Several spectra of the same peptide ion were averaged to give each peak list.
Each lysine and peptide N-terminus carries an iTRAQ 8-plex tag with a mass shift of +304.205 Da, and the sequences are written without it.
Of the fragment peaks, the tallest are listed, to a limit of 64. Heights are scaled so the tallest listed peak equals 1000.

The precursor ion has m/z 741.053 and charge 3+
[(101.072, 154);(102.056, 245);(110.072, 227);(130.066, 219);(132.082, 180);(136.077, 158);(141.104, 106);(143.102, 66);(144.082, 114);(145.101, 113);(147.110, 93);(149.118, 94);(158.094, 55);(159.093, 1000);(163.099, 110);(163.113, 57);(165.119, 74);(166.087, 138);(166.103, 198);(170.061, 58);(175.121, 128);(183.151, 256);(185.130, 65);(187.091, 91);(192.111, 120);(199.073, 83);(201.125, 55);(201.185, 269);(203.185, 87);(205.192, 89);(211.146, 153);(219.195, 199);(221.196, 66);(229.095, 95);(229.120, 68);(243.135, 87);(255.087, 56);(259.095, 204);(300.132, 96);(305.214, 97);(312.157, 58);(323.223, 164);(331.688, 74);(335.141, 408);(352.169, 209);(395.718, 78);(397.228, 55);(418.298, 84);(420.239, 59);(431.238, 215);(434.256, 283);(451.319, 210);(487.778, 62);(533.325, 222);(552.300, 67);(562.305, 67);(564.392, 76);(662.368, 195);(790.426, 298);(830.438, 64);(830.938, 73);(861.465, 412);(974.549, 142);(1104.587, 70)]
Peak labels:
| m/z | ion |
|---|---|
| 166.087 | y(1) |
| 352.169 | y(2) |
| 562.305 | y(4) |
| 434.256 | b(1) |
| 533.325 | b(2) |
| 662.368 | b(3) |
| 790.426 | b(4) |
| 861.465 | b(5) |
| 974.549 | b(6) |
| 300.132 | internal-NNA |
| 397.228 | internal-PIW |
| 101.072 | immonium Q |
| 102.056 | immonium E |
| 159.093 | immonium W |
| 305.214 | tag ion |
Peptide: EVEQALESAVNNAPIWF
Posterior probability: 0.95
Calculated mass: 2220.1370 Da
Source protein: Bifunctional protein PutA (putA, P09546)
Protein's organism: Escherichia coli
Order not fixed by the main ion series: E7-A13, P14-I15

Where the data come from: The sample comes from Escherichia coli. Fragmentation was carried out by HCD.